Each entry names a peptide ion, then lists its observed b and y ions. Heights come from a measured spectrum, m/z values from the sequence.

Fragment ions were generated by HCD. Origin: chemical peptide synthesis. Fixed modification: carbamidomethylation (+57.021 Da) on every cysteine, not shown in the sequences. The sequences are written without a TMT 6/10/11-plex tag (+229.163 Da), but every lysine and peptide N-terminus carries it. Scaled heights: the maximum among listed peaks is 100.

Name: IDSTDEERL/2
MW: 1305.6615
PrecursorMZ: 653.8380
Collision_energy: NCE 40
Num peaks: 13
132.102 8 y1
288.203 71 y2
343.254 49 b1
417.246 70 y3
458.281 99 b2
545.313 21 b3
546.288 80 y4
646.361 22 b4
761.388 100 b5
849.395 32 y7
890.430 38 b6
964.422 8 y8
1019.473 17 b7

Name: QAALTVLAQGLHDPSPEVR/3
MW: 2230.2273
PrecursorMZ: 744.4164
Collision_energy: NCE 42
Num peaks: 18
175.119 18 y1
274.187 30 y2
358.229 14 b1
429.266 15 b2
468.730 2 y8^2+
500.303 32 b3
587.315 2 y5
613.387 25 b4
684.367 100 y6
714.435 37 b5
799.394 4 y7
813.503 19 b6
926.587 8 b7
936.453 3 y8
997.624 4 b8
1106.559 2 y10
1182.704 1 b10
1305.655 1 y12

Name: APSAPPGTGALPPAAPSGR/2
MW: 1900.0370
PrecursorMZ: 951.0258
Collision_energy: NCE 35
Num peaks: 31
175.119 11 y1
232.140 1 y2
301.207 95 b1
398.260 6 b2
416.225 18 y4
485.292 35 b3
487.262 11 y5
497.277 4 y11^2+
556.329 66 b4
558.299 4 y6
576.312 4 y13^2+
624.838 4 y14^2+
653.382 6 b5
655.352 12 y7
673.365 52 y15^2+
752.405 88 y8
800.926 4 y18^2+
865.489 13 y9
908.504 3 b8
936.526 4 y10
965.525 4 b9
993.548 14 y11
1036.562 16 b10
1094.595 6 y12
1149.646 21 b11
1151.617 17 y13
1248.670 46 y14
1345.722 100 y15
1416.759 11 y16
1503.791 10 y17
1600.844 70 y18

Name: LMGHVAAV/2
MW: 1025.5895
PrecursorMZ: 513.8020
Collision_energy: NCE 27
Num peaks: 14
118.086 2 y1
189.123 5 y2
260.160 3 y3
334.691 72 b4^2+
343.254 1 b1
359.229 2 y4
384.225 63 b5^2+
419.744 100 b6^2+
455.263 63 b7^2+
474.295 1 b2
531.316 8 b3
668.375 26 b4
767.444 7 b5
838.481 1 b6

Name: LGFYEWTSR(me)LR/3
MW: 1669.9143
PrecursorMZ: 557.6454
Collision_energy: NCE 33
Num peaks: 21
175.119 48 y1
229.664 3 y3^2+
273.180 4 y4^2+
288.203 7 y2
323.703 6 y5^2+
343.254 13 b1
400.276 12 b2
416.743 100 y6^2+
481.264 4 y7^2+
545.352 7 y4
547.344 66 b3
562.796 2 y8^2+
636.330 3 y9^2+
646.399 10 y5
664.841 33 y10^2+
692.367 33 b9^2+
710.407 46 b4
748.909 31 b10^2+
832.479 5 y6
839.450 70 b5
1025.529 5 b6

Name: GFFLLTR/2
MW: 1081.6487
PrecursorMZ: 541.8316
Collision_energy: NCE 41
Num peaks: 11
175.119 52 y1
276.167 8 y2
287.192 11 b1
389.251 5 y3
434.260 34 b2
502.335 6 y4
581.328 100 b3
649.403 10 y5
694.413 86 b4
796.472 8 y6
807.497 17 b5

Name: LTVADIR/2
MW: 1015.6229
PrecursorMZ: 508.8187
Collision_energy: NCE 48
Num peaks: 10
175.119 58 y1
287.171 1 y5^2+
288.203 100 y2
343.254 17 b1
403.230 1 y3
444.302 20 b2
543.370 10 b3
614.407 5 b4
674.383 1 y6
729.434 10 b5

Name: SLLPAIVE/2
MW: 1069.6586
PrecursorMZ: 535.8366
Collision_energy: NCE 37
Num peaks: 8
148.060 15 y1
247.129 16 y2
317.202 4 b1
430.286 18 b2
543.370 69 b3
640.423 7 b4
711.460 100 b5
824.544 28 b6